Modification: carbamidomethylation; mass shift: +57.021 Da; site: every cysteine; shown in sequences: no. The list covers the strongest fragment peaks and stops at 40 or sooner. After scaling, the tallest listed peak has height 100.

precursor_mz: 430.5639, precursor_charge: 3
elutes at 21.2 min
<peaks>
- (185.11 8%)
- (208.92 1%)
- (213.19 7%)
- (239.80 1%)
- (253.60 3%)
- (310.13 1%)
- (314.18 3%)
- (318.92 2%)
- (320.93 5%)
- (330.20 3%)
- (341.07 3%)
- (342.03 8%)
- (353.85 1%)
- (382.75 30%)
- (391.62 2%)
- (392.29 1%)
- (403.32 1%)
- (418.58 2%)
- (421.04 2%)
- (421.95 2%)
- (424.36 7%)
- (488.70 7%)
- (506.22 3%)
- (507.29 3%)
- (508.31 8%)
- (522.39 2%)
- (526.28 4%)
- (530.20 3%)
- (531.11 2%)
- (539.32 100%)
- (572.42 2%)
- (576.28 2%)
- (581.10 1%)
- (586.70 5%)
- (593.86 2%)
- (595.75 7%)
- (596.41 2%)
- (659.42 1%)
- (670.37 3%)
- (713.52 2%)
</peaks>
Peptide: VITPDVKENM(ox)K - confident
Mods: oxidation on M10 | Chemical formula: C55H96N14O19S | Calculated mass: 1288.6697 Da | Precursor mass error: +0.1 ppm | Backbone bonds with an ion: 4 of 10 | Taxon: Staphylococcus aureus
Fragment ions: 185.11: a2 | 213.19: b2 | 314.18: b3 | 382.75: y6(2+) | 488.70: y8(2+) | 508.31: b5-H2O | 526.28: b5 | 539.32: y9(2+) | 595.75: y10(2+)

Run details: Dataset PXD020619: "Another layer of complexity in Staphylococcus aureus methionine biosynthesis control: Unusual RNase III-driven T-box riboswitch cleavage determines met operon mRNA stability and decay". Organism: Staphylococcus aureus subsp. aureus str. Newman. Sample conditions: strain: Newman; material: cells; medium: chemically defined medium without methionine; treatment: methionine addition after methionine deprivation; dose: 10 mM methionine; time: 60 min after methionine addition; method: Orbitrap Elite, label-free. Digestion protease: trypsin. Fragmentation technique: CID. Low-resolution MS/MS; allow 0.5 m/z on fragment masses.